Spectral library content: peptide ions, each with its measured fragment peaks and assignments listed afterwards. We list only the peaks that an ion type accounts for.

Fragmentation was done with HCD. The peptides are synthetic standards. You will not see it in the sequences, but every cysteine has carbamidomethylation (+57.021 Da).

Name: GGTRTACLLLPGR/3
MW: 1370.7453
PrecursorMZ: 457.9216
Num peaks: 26
133.043 2 Imm-C(cam)
165.100 9 y3 2+
175.119 5 y1
199.180 6 internal-LL-CO
221.642 6 y4 2+
227.175 7 internal-LL
232.140 2 y2
278.185 2 y5 2+
312.166 2 y3-NH3
329.193 100 y3
343.656 4 b7-H2O 2+
352.661 16 b7 2+
372.200 2 b4
400.197 5 b8-H2O 2+
409.203 28 b8 2+
442.277 72 y4
465.745 23 b9 2+
513.278 2 b10-H2O 2+
522.287 4 b10 2+
544.284 6 b6
555.362 40 y5
668.446 9 y6
704.314 19 b7
817.399 38 b8
930.483 24 b9
1043.573 4 b10
Probability: 0.99